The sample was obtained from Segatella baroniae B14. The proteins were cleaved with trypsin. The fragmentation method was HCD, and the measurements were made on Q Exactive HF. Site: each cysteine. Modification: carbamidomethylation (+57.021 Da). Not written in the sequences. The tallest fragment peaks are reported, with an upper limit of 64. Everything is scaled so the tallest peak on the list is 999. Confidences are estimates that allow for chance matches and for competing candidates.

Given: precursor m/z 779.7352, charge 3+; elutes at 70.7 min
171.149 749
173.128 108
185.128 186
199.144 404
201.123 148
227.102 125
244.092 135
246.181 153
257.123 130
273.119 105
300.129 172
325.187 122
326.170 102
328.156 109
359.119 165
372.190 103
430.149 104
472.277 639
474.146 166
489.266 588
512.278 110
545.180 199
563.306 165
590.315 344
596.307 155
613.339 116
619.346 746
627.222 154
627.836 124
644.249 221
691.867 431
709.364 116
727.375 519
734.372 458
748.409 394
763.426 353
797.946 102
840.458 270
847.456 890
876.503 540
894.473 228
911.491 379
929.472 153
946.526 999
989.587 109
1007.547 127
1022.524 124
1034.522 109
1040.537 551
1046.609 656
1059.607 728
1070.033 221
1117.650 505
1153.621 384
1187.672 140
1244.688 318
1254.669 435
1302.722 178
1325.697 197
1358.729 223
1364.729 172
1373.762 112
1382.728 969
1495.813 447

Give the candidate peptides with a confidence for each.
VVADNEDVIGATIEAIHTPSGTK, 99%

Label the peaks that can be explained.
y14+ (1382.728), a2+ (171.149), y5+ (489.266), y10+ (1040.537), y7+ (727.375), y15+ (1495.813), y12+ (1254.669), y14++ (691.867), b2+ (199.144), y15++ (748.409), y11+ (1153.621), y9+ (911.491), y6+ (590.315), y8+ (840.458), y9-NH3+ (894.473), y21++ (1070.033), y13+ (1325.697), int AI (185.128), y14-H2O+ (1364.729), int DNED (474.146), int DNE (359.119), int NE (244.092), y12++ (627.836), y10-H2O+ (1022.524), y7-H2O+ (709.364), y20++ (1034.522), y16++ (797.946)
Looks chimeric with: VTNGQLVIDFPEVK, 2+, precursor 779.92. Ions: b2+ (201.123), y2+ (246.181), b4+ (372.190), y4+ (472.277), y5+ (619.346), y6+ (734.372), y7+ (847.456), y8+ (946.526), y9+ (1059.607), y10+ (1187.672), y11+ (1244.688), y12+ (1358.729)